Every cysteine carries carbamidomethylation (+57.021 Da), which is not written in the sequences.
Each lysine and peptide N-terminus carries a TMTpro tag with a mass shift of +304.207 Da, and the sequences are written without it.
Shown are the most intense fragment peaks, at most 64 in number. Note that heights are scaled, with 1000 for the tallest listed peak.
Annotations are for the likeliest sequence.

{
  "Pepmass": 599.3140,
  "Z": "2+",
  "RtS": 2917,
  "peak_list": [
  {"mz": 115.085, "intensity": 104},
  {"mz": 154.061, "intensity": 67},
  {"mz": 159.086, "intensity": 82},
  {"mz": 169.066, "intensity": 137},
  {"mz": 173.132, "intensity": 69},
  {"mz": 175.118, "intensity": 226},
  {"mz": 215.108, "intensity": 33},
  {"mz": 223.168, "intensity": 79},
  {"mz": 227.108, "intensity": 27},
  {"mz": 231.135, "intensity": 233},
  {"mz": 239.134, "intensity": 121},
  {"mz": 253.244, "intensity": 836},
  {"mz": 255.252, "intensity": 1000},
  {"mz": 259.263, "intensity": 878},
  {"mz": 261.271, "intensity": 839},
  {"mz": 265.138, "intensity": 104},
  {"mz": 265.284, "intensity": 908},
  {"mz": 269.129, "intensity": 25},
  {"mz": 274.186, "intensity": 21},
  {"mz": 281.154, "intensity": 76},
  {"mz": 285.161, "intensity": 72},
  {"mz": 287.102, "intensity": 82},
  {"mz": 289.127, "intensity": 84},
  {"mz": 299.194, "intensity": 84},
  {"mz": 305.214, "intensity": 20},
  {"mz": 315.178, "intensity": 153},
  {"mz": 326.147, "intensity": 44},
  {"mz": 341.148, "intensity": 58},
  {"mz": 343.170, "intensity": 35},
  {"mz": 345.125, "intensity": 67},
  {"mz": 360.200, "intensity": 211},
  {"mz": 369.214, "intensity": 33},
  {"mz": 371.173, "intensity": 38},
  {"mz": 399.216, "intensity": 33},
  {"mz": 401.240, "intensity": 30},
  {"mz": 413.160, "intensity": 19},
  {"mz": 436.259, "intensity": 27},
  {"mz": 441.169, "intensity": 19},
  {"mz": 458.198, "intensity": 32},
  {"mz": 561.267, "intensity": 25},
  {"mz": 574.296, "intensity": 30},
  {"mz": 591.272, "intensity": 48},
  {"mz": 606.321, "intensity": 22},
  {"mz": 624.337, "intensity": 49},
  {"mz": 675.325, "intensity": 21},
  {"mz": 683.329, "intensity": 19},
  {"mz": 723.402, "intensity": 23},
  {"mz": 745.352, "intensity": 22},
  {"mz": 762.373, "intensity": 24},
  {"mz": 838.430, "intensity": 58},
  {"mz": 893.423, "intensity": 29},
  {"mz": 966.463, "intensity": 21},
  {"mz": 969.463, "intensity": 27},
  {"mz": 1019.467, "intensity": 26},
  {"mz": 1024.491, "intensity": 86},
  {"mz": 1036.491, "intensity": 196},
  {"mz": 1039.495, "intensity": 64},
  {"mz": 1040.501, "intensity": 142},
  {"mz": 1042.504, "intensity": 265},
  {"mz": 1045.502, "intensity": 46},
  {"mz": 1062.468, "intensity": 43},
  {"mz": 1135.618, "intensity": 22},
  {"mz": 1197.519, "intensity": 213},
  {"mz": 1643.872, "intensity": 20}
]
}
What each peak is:
mz,ion
175.118,y1
360.200,y3
838.430,b5
624.337,b3
343.170,y3-NH3
458.198,y4-NH3
574.296,y5
436.259,b1
762.373,y7
723.402,b4
606.321,b3-H2O
745.352,y7-NH3
305.214,whole tag
Top hit: MSTVDGQR
Confidence in the match: 0.90
Mods: only the fixed ones
Intensity explained: 9%
Backbone bonds with an ion: 5 of 7
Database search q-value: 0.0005

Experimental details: The biological source of the sample is Cricetulus griseus. Conditions of this sample: run type: fraction series; strain: CHO-K1 GS; material: cells; extract: tryptic peptides, high pH reversed-phase fraction; fraction: fraction 2. Protease for the digest: trypsin. Run on timsTOF Pro.